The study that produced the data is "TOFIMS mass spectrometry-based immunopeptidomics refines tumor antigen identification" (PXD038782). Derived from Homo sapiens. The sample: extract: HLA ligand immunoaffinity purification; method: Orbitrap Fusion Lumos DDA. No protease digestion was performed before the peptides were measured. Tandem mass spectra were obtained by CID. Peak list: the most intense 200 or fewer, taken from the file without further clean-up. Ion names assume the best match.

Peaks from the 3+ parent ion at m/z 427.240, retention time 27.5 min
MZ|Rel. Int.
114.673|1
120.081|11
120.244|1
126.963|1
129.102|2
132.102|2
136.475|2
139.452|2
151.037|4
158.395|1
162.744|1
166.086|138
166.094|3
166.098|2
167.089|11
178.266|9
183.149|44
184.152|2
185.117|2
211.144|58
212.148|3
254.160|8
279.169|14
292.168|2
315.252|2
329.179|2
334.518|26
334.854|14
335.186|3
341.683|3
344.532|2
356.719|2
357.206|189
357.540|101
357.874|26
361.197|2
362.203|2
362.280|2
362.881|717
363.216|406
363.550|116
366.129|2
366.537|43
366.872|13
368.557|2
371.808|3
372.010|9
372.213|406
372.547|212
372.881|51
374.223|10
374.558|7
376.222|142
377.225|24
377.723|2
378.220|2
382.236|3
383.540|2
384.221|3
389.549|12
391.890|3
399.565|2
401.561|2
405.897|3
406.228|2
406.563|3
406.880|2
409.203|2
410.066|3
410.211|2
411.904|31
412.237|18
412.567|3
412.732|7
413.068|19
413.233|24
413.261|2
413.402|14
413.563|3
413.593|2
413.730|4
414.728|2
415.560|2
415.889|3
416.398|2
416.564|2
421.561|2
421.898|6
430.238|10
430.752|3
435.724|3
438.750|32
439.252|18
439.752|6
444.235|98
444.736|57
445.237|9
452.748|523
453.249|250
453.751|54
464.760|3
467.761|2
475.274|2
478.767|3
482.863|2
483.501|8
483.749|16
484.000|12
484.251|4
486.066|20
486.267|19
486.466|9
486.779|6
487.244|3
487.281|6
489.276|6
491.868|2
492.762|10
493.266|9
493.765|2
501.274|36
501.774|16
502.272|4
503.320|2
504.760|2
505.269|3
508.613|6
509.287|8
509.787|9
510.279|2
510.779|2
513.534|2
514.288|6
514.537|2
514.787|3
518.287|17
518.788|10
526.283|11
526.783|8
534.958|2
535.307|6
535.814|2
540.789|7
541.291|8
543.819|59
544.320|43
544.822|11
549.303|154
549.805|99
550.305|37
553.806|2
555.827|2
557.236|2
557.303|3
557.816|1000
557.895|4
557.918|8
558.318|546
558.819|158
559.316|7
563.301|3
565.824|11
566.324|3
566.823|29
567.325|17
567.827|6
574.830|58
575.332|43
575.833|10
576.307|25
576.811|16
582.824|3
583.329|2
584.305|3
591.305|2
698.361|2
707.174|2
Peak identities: y1 +F 166.086, y2 +L 279.169, y3 +P 376.222, y8²⁺ 576.307, b2 +KY 292.168, b5²⁺ +RRY 384.221, b6²⁺ +H 452.748, b7²⁺ +P 501.274, b8²⁺ +L 557.816, y7-NH3²⁺ 486.267, b6-NH3²⁺ 444.235, b7-NH3²⁺ 492.762, b8-NH3²⁺ 549.303, precursor-NH3³⁺ 421.561, internal PL-CO 183.149, internal PL 211.144, immonium F 120.081, y1 13C 167.089, internal PL-CO 13C 184.152, internal PL 13C 212.148, y3 13C 377.225, b6-NH3²⁺ 13C 444.736, b6-NH3²⁺ 13C2 445.237, b6²⁺ 13C 453.249, b6²⁺ 13C2 453.751, b7-NH3²⁺ 13C 493.266, b7-NH3²⁺ 13C2 493.765, b7²⁺ 13C 501.774, b7²⁺ 13C2 502.272, b8-NH3²⁺ 13C 549.805, b8-NH3²⁺ 13C2 550.305, b8²⁺ 13C 558.318, b8²⁺ 13C2 558.819, b8²⁺ 13C3 559.316, y8²⁺ 13C 576.811
Peptide candidates:
#1 KYRRYHPLF, 0.99
Chemical formula: C62H90N18O12
Monoisotopic mass: 1278.6986 Da
Share of listed intensity explained: 53%
Bonds covered: 6 of 8
Source protein: Arf-GAP with Rho-GAP domain, ANK repeat and PH domain-containing protein 1 (ARAP1, Q96P48)
Organism: Homo sapiens
Neutral mass: 1278.698 Da